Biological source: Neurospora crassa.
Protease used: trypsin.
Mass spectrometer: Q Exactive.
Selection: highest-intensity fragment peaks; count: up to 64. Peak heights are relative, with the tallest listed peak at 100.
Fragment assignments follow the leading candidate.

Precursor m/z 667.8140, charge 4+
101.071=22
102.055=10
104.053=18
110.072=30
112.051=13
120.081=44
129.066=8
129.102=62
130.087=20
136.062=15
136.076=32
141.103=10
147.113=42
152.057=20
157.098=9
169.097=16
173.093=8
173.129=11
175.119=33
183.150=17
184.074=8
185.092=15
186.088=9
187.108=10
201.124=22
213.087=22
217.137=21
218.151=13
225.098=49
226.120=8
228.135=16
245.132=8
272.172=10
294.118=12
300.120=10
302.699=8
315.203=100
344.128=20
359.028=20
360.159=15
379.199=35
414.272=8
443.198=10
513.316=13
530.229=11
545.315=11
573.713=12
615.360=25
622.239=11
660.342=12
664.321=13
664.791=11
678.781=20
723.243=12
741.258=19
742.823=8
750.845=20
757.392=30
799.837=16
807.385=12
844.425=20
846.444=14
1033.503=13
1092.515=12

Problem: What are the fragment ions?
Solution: y1 = 147.11, y2 = 218.15, y3 = 315.20, y4 = 414.27, y5 = 545.32, y6 = 660.34, y7 = 757.39, y7^2 = 379.20, y8 = 844.43, b2 = 225.10, b9^2 = 573.71, b10^2 = 622.24, b11^2 = 678.78, b12^2 = 742.82, b14^2 = 799.84, y1-18 = 129.10, y1-17 = 130.09, y2-17 = 201.12, b3-98 = 294.12, b14-98^2 = 750.85, b15-98^2 = 807.39, internal-PA-28 = 141.10, internal-SP-28 = 157.10, internal-PA = 169.10, internal-SP = 185.09, internal-QG = 186.09, internal-PD = 213.09, internal-QP = 226.12, internal-GGL = 228.14, internal-SPD = 300.12, internal-PDM = 344.13, internal-PDMV = 443.20, Q immonium = 101.07, E immonium = 102.06, M immonium = 104.05, H immonium = 110.07

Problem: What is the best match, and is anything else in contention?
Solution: SHS[Phospho]EDQPREPIQGGLLSPDMVPAK - 95%

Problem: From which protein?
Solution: non-specific serine/threonine protein kinase (stk-31, Q7S6A6), residues 614 to 637.

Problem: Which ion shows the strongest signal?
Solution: mz=315.203; ion=y3; description=the last 3 residues (PAK), charge 1+

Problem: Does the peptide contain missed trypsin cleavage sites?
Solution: Missed cleavages: 1; C-terminal to R8.

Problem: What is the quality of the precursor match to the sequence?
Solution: -3.6 ppm, based on a calculated m/z of 667.8164.